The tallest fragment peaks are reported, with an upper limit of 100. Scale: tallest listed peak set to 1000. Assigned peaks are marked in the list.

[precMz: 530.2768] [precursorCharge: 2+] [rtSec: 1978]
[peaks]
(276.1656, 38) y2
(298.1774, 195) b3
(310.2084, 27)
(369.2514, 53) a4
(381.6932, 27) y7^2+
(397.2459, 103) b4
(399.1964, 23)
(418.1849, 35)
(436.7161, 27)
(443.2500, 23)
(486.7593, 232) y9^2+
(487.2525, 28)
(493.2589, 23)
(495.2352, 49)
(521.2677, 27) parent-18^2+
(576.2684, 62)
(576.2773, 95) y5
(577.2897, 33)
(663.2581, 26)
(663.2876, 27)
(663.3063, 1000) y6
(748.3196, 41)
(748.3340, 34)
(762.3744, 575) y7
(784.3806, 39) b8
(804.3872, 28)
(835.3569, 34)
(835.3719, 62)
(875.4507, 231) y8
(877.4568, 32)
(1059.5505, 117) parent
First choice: SPLVSANDTR
Probability correct: 99%
Mods: none
Elemental formula: C43H74N14O17
Theoretical neutral mass: 1058.5356 Da
Mass error: +3.2 ppm
Matched intensity: 82%
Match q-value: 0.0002
Precursor neutral mass: 1058.539 Da
Order not fixed by the main ion series: A6-D8, T9-R10

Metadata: Cleavage enzyme: trypsin. Measured on timsTOF HT.